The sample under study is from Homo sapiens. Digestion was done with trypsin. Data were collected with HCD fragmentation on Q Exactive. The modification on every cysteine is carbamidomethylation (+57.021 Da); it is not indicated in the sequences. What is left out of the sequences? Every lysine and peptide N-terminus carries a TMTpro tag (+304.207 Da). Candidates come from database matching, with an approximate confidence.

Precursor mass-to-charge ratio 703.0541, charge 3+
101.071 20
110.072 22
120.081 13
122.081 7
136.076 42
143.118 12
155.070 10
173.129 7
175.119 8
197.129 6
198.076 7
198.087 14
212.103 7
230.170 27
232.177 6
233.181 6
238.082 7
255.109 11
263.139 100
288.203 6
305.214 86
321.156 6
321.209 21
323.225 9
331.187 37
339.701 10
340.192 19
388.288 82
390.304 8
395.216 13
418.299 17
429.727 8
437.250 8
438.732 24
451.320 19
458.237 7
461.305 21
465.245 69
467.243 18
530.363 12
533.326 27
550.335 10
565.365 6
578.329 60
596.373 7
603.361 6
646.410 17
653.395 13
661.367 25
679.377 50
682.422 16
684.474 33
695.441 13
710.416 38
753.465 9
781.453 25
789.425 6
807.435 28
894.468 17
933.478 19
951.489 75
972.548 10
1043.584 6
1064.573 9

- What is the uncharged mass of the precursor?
  First m/z − 1.00728, then × 3: 2106.140 Da.

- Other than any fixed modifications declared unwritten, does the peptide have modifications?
  No, there is none to report.

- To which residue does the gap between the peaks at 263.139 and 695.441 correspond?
  It works out to 432.302, which fits lysine (K) with a TMTpro tag (residue mass 432.302).

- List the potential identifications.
  CLTQSGIAGGYKPF - high, 99%

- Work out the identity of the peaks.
  101.071 (immonium Q) | 120.081 (immonium F) | 136.076 (immonium Y) | 263.139 (y2) | 305.214 (cleaved tag) | 437.250 (a1) | 465.245 (b1) | 530.363 (int KP) | 550.335 (a2) | 578.329 (b2) | 596.373 (int YK) | 653.395 (int GYK) | 661.367 (b3-H2O) | 679.377 (b3) | 695.441 (y3) | 710.416 (int GGYK) | 789.425 (b4-H2O) | 807.435 (b4) | 894.468 (b5) | 933.478 (b6-H2O) | 951.489 (b6) | 972.548 (y6) | 1043.584 (y7) | 1064.573 (b7)

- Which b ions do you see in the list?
  b1, b2, b3, b4, b5, b6 and b7.